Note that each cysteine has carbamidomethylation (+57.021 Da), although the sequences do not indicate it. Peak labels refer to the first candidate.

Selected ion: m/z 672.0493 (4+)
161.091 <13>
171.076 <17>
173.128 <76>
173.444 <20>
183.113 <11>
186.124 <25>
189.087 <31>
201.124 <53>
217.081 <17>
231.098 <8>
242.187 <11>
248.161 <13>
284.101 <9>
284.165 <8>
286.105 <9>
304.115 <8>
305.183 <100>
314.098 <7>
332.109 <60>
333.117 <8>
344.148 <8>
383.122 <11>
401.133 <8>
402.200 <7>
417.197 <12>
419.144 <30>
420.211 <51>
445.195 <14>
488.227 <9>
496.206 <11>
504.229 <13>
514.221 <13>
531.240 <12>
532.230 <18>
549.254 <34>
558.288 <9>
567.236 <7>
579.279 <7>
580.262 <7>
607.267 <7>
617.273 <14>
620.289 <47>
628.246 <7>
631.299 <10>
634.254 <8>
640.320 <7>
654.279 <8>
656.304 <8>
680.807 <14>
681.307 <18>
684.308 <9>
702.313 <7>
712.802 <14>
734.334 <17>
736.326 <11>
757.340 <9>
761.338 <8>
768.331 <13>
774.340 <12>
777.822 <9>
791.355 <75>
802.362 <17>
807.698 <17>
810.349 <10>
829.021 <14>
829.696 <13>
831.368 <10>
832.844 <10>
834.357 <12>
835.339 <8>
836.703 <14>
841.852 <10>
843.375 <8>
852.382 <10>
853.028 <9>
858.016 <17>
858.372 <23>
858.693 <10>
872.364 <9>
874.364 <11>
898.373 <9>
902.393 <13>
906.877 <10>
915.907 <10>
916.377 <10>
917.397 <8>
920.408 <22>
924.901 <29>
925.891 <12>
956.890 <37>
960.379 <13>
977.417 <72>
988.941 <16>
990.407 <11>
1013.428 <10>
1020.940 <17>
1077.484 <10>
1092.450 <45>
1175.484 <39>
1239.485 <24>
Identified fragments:
  161.09 int. ST-CO
  171.08 int. ST-H2O
  173.13 a(2)
  183.11 b(2)-H2O
  186.12 int. GK
  189.09 int. ST
  201.12 b(2)
  217.08 int. TD
  231.10 int. TE
  242.19 int. LK
  248.16 y(2)
  284.17 b(3)-H2O
  286.11 int. STD-H2O
  304.12 int. STD
  305.18 y(3)
  314.10 int. TDD-H2O
  332.11 int. TDD
  344.15 int. DDL
  402.20 y(4)-H2O
  417.20 b(4)
  419.14 int. STDD
  420.21 y(4)
  445.20 int. TDDL
  504.23 a(5)
  514.22 b(5)-H2O
  531.24 y(5)-H2O
  532.23 b(5)
  549.25 y(5)
  620.29 y(6)
  631.30 b(11)^2
  680.81 y(14)-CH4SO^2
  681.31 y(14)-CH4SO^2 isotope
  712.80 y(14)^2
  734.33 y(7)
  768.33 y(15)-H2O^2
  774.34 y(8)-NH3
  791.36 y(8)
  829.02 y(23)^3
  832.84 y(16)-H2O^2
  841.85 y(16)^2
  902.39 y(9)-H2O
  920.41 y(9)
  956.89 y(18)^2
  960.38 y(10)-NH3
  977.42 y(10)
  988.94 y(19)-CH4SO^2
  1020.94 y(19)^2
  1077.48 y(20)^2
  1092.45 y(11)
  1175.48 y(12)-CH4SO
  1239.49 y(12)
Sequence: LSTDDLKTEEEGKM(ox)DGEGNAEDGTK
Confidence in the match: high
Molecular formula: C106H173N29O50S
Precursor error: +2.8 ppm
Share of listed intensity explained: 70%
Cleavages seen: 18 of 24
Protein's organism: Mus musculus
Precursor neutral mass: 2684.168 Da

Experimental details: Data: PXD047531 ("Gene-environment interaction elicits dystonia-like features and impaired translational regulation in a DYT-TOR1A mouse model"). This sample is of Mus musculus origin. Sample details: material: cerebral cortex; treatment: naive (no nerve injury); fraction: 5. The sample was digested using trypsin. Mass spectrometer Orbitrap Fusion, fragmentation HCD.